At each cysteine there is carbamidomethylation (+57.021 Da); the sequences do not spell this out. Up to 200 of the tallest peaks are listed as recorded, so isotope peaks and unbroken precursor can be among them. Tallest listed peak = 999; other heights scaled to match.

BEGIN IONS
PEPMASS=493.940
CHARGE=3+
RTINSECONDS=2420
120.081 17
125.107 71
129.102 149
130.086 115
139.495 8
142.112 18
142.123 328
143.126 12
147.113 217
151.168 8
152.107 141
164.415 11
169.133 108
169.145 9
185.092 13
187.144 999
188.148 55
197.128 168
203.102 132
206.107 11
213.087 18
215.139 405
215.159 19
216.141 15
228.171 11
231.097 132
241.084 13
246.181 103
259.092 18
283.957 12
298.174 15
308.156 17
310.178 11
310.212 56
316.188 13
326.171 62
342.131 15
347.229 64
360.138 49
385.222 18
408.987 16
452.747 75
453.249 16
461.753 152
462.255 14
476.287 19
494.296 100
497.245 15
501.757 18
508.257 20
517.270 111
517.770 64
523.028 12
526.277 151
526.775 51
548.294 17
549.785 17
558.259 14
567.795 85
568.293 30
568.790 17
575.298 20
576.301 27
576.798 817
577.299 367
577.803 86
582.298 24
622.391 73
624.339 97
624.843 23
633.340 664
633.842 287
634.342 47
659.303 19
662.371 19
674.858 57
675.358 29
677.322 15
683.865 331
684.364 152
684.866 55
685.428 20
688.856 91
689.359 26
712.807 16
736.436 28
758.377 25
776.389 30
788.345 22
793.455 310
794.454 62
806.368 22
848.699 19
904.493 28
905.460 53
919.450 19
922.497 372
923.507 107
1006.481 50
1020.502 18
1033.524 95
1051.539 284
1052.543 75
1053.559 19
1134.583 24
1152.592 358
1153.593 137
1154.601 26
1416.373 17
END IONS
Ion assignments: 120.08 imm F, 129.10 y1-18, 130.09 y1-17, 147.11 y1, 187.14 a2, 188.15 a2 isotope, 197.13 b2-18, 203.10 int. TQ[Deamidated]-28, 213.09 int. TQ[Deamidated]-18, 215.14 b2, 216.14 b2 isotope, 228.17 y2-18, 231.10 int. TQ[Deamidated], 241.08 int. Q[Deamidated]E-18, 246.18 y2, 259.09 int. Q[Deamidated]E, 298.17 int. TIT-18, 310.21 b3-18, 316.19 int. TIT, 342.13 int. TQ[Deamidated]E-18, 347.23 y3, 360.14 int. TQ[Deamidated]E, 452.75 y8-18^2, 453.25 y8-18^2 isotope, 461.75 y8^2, 462.26 y8^2 isotope, 476.29 y4-18, 517.27 y9-18^2, 517.77 y9-18^2 isotope, 526.28 y9^2, 526.78 y9^2 isotope, 567.80 y10-18^2, 568.29 y10-18^2 isotope, 568.79 y10-18^2 2nd isotope, 576.80 y10^2, 577.30 y10^2 isotope, 577.80 y10^2 2nd isotope, 622.39 y5, 624.34 y11-18^2, 624.84 y11-18^2 isotope, 633.34 y11^2, 633.84 y11^2 isotope, 634.34 y11^2 2nd isotope, 674.86 y12-18^2, 675.36 y12-18^2 isotope, 683.87 y12^2, 684.36 y12^2 isotope, 684.87 y12^2 2nd isotope, 736.44 y6, 793.46 y7, 794.45 y7 isotope, 904.49 y8-18, 922.50 y8, 923.51 y8 isotope, 1033.52 y9-18, 1051.54 y9, 1052.54 y9 isotope, 1134.58 y10-18, 1152.59 y10, 1153.59 y10 isotope, 1154.60 y10 2nd isotope
Ranked matches: {"LTITQ[Deamidated]EGNKFTVK": "almost certain, 99%"}
PTMs: deamidation on Q5
Elemental formula: C66H110N16O22
Bonds covered: 11 of 12
Protein: Fatty acid-binding protein, intestinal (FABP2, P12104)
Location: 39-51
Neutral mass: 1478.798 Da
Order not fixed by the main ion series: K9-F10

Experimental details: The specimen is from Homo sapiens. The sample was digested using trypsin. Fragmentation used: HCD.